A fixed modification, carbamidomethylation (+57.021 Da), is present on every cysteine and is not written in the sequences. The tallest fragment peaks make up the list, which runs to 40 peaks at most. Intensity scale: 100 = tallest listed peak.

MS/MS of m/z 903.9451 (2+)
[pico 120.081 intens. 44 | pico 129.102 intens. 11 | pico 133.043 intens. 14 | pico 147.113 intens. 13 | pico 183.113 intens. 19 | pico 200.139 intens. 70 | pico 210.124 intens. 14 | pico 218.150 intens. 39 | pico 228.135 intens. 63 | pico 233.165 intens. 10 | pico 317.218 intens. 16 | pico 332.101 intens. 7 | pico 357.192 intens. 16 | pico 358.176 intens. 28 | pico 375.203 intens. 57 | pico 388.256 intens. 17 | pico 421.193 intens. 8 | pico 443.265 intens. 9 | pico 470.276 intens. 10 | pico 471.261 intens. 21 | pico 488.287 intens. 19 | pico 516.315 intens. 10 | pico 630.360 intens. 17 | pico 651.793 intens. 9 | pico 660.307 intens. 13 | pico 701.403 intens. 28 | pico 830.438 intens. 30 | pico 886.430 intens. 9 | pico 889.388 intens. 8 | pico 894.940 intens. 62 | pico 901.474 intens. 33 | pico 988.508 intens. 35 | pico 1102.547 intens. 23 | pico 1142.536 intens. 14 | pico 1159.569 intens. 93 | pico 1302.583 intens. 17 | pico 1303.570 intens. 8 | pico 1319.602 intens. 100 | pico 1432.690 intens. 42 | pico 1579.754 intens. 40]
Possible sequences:
  QVFLCGNSAEANQAVAK (prob. 0.99)
Molecular formula: C76H123N23O26S | Calculated monoisotopic mass: 1805.8730 Da | Bond coverage: 14 of 16 | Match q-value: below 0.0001 | Observed mass: 1805.876 Da
Peak assignments:
[pico 120.081 intens. 44 [immonium F] | pico 129.102 intens. 11 [y1-H2O] | pico 133.043 intens. 14 [immonium C(cam)] | pico 147.113 intens. 13 [y1] | pico 183.113 intens. 19 [?] | pico 200.139 intens. 70 [a2] | pico 210.124 intens. 14 [b2-H2O] | pico 218.150 intens. 39 [y2] | pico 228.135 intens. 63 [b2] | pico 233.165 intens. 10 [?] | pico 317.218 intens. 16 [y3] | pico 332.101 intens. 7 [int CGN] | pico 357.192 intens. 16 [b3-H2O] | pico 358.176 intens. 28 [b3-NH3] | pico 375.203 intens. 57 [b3] | pico 388.256 intens. 17 [y4] | pico 421.193 intens. 8 [int FLC] | pico 443.265 intens. 9 [?] | pico 470.276 intens. 10 [b4-H2O] | pico 471.261 intens. 21 [b4-NH3] | pico 488.287 intens. 19 [b4] | pico 516.315 intens. 10 [y5] | pico 630.360 intens. 17 [y6] | pico 651.793 intens. 9 [y13-NH3(2+)] | pico 660.307 intens. 13 [y13(2+)] | pico 701.403 intens. 28 [?] | pico 830.438 intens. 30 [y8] | pico 886.430 intens. 9 [?] | pico 889.388 intens. 8 [b8-NH3] | pico 894.940 intens. 62 [precursor-H2O(2+)] | pico 901.474 intens. 33 [y9] | pico 988.508 intens. 35 [y10] | pico 1102.547 intens. 23 [y11] | pico 1142.536 intens. 14 [y12-NH3] | pico 1159.569 intens. 93 [y12] | pico 1302.583 intens. 17 [y13-NH3] | pico 1303.570 intens. 8 [?] | pico 1319.602 intens. 100 [y13] | pico 1432.690 intens. 42 [y14] | pico 1579.754 intens. 40 [y15]]

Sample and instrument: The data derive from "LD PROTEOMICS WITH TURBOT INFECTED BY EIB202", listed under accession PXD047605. The sample derives from Scophthalmus maximus. Conditions of this sample: material: liver lipid droplets; time: 48 hours post-injection; treatment: PBS injection (control). The proteins were cleaved with trypsin. Tandem mass spectra were obtained on Q Exactive HF by means of HCD fragmentation.